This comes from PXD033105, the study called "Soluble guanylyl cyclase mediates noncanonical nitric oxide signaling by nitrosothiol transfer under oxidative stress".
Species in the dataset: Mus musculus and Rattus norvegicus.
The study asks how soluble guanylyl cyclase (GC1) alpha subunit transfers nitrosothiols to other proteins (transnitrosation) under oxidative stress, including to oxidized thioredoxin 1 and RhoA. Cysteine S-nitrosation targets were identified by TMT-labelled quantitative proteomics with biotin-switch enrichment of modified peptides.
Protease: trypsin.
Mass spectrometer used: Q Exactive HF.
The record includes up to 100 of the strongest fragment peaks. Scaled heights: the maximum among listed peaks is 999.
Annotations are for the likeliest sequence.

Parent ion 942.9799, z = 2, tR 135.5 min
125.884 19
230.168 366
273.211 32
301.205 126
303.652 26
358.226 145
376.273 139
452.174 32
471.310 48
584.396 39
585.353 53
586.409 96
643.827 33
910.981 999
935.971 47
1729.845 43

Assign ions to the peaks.
cleaved tag at 230.168, a1 at 273.211, b1 at 301.205, b2 at 358.226, y1 at 376.273, b3 at 471.310, b4 at 585.353, y3 at 586.409, precursor-CH4SO^2+ at 910.981

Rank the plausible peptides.
[TMT6plex]-AGLNC[Methylthio]STETM[Oxidation]PIK[TMT6plex] 0.99

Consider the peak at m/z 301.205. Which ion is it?
For m/z 301.205, the assignment is b1: the first residue (A), charge 1+.

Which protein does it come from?
Eukaryotic translation initiation factor 2 subunit 1 (Eif2s1, Q6ZWX6, Mus musculus), residues 214 to 226.